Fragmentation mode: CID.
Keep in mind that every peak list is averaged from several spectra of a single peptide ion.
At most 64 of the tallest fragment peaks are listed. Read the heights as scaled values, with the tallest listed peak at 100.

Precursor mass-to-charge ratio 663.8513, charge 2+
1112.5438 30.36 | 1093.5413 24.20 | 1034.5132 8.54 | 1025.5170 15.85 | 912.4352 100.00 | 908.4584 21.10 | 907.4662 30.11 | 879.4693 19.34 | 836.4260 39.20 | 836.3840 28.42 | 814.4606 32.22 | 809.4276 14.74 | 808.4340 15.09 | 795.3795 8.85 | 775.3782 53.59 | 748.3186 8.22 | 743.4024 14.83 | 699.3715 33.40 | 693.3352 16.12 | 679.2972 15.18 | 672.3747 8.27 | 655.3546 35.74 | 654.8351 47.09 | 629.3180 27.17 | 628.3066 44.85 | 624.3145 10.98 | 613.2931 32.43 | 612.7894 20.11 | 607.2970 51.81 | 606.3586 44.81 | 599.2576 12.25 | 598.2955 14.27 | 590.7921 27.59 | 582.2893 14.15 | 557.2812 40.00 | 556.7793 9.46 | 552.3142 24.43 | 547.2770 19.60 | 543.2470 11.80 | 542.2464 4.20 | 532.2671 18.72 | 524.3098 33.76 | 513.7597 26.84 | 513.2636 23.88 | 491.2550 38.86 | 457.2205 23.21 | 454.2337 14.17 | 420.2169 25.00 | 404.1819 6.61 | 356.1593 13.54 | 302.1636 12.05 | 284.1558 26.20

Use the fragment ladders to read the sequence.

With a charge of 2+, the precursor at m/z 663.8513 amounts to 1325.688 Da as a neutral molecule.

The y ions, taken from the C-terminus, build up from water plus a proton (19.018):
y? 420.2169: +401.1991 = a stretch of undetermined residues
y? 491.2550: +71.0381 = A
y? 628.3066: +137.0516 = H
y? 775.3782: +147.0716 = F
y? 912.4352: +137.0570 = H
y? 1025.5170: +113.0818 = L/I
y? 1112.5438: +87.0268 = S
Last y -> MH+ (whole peptide): 214.15 = perhaps L/I + T (order unknown)

b series, N-terminal residue first, counted from a proton (1.007):
b? 302.1636: +301.1563 = a stretch of undetermined residues
b? 552.3142: +250.1506 = perhaps H + L/I (order unknown)
b? 699.3715: +147.0573 = F
b? 836.4260: +137.0545 = H
b? 907.4662: +71.0402 = A
b? 1093.5413: +186.0751 = W
Subtracting water and the last b ion from MH+: 215.14 = perhaps K + S (order unknown)

What the steps support is (214.15 Da)SLHFHAW(215.14 Da); they leave the rest open. L = Leu or Ile.

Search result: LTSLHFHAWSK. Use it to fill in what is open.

LT accounts for the 214.15 gap (calc. 214.132).
SK accounts for the 215.14 gap (calc. 215.127).
Peptide mass: 1325.688 Da (calculated).

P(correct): 99%
Peak labels:
912.4352 y7
775.3782 y6
607.2970 y10^2
654.8351 precursor-H2O^2
628.3066 y5
836.4260 b7
491.2550 y4
524.3098 a5
699.3715 b6
1112.5438 y9
907.4662 b8
590.7921 b10^2
629.3180 y5 isotope
513.7597 y8^2 isotope
284.1558 b3-H2O
420.2169 y3
552.3142 b5
1093.5413 b9
513.2636 y8^2
908.4584 b8 isotope
547.2770 b9^2
879.4693 a8
1025.5170 y8
808.4340 a7
809.4276 a7 isotope
598.2955 y10-H2O^2
454.2337 b8^2
302.1636 b3
556.7793 y9^2
542.2464 internal FHAW